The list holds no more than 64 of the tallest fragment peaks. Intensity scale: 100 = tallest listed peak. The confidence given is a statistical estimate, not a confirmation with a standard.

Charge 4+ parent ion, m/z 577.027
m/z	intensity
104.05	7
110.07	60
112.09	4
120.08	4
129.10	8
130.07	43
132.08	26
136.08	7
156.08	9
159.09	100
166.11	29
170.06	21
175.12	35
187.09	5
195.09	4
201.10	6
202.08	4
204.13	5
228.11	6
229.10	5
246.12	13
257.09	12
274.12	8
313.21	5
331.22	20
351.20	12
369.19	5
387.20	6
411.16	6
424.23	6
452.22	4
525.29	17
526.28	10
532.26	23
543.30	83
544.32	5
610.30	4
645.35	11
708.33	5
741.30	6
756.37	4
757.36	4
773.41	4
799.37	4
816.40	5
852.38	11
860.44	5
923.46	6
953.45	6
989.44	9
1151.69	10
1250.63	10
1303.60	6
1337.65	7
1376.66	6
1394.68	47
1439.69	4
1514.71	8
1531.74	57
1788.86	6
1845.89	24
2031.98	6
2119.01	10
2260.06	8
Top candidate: WSWGGSLHGSPSIHSADPDRR [confident]
Mods: none; Molecular formula: C100H145N33O31; Calculated mass: 2304.0784 Da; Intensity explained: 66%; Bond coverage: 12 of 20; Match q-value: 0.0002; Precursor neutral mass: 2304.079 Da
Fragment matches: 110.07 [immonium H], 112.09 [immonium R-NH3], 159.09 [immonium W], 166.11 [y(2)^2], 175.12 [y(1)], 195.09 [internal HG], 202.08 [internal GGS], 246.12 [a(2)], 274.12 [b(2)], 313.21 [y(2)-H2O], 331.22 [y(2)], 369.19 [internal PDR], 411.16 [internal HSAD], 525.29 [y(4)-H2O], 526.28 [y(4)-NH3], 543.30 [y(4)], 757.36 [y(14)-H2O^2], 799.37 [y(7)-NH3], 816.40 [y(7)], 923.46 [y(18)^2], 953.45 [y(8)], 1250.63 [y(11)], 1337.65 [y(12)], 1376.66 [y(13)-H2O], 1394.68 [y(13)], 1514.71 [y(14)-NH3], 1531.74 [y(14)], 1845.89 [y(18)], 2031.98 [y(19)], 2119.01 [y(20)]

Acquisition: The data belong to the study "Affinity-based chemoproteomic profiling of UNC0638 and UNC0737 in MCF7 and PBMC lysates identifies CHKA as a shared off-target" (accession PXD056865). Biological source: Homo sapiens. The sample was digested using trypsin. What were the spectra measured on? Q Exactive. Multiply charged fragments may be listed at their singly charged m/z, since the data were charge-deconvoluted.